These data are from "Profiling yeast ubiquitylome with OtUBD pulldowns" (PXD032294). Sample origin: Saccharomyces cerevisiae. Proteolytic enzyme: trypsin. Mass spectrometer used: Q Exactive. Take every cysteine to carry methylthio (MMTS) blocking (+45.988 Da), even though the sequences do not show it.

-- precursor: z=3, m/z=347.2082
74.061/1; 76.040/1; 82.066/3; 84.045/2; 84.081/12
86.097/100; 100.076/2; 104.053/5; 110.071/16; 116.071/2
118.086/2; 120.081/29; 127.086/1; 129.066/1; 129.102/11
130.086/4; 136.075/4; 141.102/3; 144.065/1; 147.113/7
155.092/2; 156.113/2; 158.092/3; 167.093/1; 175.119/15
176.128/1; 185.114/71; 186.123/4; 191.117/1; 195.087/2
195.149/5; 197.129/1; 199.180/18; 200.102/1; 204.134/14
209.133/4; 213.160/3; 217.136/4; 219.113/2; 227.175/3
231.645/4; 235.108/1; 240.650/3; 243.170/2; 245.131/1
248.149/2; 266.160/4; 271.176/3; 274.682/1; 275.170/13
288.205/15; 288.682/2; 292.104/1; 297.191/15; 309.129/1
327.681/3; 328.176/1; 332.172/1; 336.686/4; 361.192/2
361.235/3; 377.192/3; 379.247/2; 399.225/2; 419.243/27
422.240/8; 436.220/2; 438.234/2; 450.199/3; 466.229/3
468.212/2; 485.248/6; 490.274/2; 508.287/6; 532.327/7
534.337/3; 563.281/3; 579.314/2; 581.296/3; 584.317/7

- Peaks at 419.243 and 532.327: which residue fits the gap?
  The gap comes to 113.084. The residue that fits is leucine or isoleucine (L/I), residue mass 113.084.

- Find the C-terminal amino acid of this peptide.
  Arginine, R.

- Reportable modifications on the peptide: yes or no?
  No modification to report.

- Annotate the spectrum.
  86.10 -> imm(L/I), 419.24 -> y3, 110.07 -> imm(H), 175.12 -> y1, 288.21 -> y2, 84.08 -> imm(K-17), 532.33 -> y4, 508.29 -> b4, 104.05 -> imm(M), 266.16 -> b2, 271.18 -> y2-17, 361.24 -> b3-18, 158.09 -> y1-17, 84.05 -> imm(E-18), 490.27 -> b4-18, 379.25 -> b3, 248.15 -> b2-18

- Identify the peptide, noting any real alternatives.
  HKLEIMLR - 99%